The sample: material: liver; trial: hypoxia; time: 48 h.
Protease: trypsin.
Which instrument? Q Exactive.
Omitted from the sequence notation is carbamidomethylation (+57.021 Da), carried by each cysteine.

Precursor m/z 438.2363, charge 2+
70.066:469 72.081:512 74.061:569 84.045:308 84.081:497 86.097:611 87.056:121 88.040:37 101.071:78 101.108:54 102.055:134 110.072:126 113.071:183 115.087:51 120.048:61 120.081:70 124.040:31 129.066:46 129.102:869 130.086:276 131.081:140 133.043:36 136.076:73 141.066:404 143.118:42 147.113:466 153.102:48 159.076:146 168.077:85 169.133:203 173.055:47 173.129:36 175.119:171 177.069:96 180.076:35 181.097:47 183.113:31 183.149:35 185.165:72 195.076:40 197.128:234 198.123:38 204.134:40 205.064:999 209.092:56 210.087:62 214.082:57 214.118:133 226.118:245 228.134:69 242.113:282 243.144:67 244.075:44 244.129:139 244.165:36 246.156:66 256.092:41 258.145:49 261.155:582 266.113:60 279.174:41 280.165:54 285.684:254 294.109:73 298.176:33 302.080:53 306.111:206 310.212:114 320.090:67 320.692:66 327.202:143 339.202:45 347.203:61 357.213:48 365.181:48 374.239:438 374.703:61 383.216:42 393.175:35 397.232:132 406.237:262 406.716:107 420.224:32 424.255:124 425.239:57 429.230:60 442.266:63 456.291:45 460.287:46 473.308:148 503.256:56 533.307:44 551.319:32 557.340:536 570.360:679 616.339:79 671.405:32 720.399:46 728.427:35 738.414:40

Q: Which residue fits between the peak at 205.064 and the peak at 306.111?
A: The gap equals 101.047 and corresponds to threonine (T), which has a residue mass of 101.048.

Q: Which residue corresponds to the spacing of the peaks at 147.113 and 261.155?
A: Subtraction gives 114.042, which matches the residue mass of asparagine (N) (114.043).

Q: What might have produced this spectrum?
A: M(ox)GTPVLNK
Chance of being right: 0.99

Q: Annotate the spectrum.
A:
147.113	y1+
261.155	y2+
374.239	y3+
473.308	y4+
570.360	y5+
285.684	y5++
671.405	y6+
728.427	y7+
205.064	b2+
306.111	b3+
129.102	y1-H2O+
130.086	y1-NH3+
243.144	y2-H2O+
244.129	y2-NH3+
357.213	y3-NH3+
327.202	y6-H2O++
141.066	b2-CH4SO+
242.113	b3-CH4SO+
551.319	b6-CH4SO+
120.048	a1+
177.069	a2+
406.237	prec-CH4SO++
429.230	prec-H2O++
131.081	int GT-CO
159.076	int GT
169.133	int PV-CO
197.128	int PV
228.134	int LN
280.165	int TPV-H2O
298.176	int TPV
310.212	int PVL
424.255	int PVLN
70.066	imm(P)
72.081	imm(V)
74.061	imm(T)
84.081	imm(K-NH3)
86.097	imm(L/I)
87.056	imm(N)
101.108	imm(K)

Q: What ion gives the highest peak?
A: mz=205.064; ion=b2+; description=the first 2 residues (MG), charge 1+

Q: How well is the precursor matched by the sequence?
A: From the calculated m/z, 438.2364, an error of -0.2 ppm follows.